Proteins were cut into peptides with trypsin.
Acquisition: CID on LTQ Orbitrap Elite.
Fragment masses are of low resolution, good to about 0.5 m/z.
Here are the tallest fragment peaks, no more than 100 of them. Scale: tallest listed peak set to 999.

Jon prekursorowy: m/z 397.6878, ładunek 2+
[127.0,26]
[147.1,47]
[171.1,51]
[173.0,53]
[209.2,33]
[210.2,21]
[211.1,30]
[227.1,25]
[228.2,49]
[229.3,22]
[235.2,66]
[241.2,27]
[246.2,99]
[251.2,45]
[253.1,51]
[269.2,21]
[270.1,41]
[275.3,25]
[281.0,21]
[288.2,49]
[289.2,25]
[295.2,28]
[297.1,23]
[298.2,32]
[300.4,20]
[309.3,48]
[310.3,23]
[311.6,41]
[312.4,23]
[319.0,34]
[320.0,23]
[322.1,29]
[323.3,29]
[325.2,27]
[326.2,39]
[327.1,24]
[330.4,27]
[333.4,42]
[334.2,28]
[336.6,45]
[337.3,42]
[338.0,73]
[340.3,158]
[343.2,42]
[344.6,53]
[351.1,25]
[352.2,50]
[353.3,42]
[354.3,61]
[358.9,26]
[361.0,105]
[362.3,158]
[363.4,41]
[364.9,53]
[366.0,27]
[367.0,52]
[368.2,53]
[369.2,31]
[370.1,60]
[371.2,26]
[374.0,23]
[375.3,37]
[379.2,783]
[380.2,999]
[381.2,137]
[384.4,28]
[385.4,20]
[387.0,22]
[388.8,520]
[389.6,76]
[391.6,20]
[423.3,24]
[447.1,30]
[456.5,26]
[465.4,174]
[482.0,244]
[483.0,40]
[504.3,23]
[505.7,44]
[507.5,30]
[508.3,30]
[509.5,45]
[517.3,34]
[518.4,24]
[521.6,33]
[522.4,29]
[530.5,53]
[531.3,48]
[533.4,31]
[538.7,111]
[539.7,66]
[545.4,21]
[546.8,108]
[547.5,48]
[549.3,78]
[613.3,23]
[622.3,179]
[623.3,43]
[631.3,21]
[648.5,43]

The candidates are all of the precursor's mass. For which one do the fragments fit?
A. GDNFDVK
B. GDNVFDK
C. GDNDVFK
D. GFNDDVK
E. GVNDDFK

A, GDNFDVK.

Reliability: very strong, 98%
Ions assigned: y1 at 147.1, y2 at 246.2, precursor-H2O 2+ at 388.8, y4 at 508.3, b5 at 549.3, y5 at 622.3, y5 13C at 623.3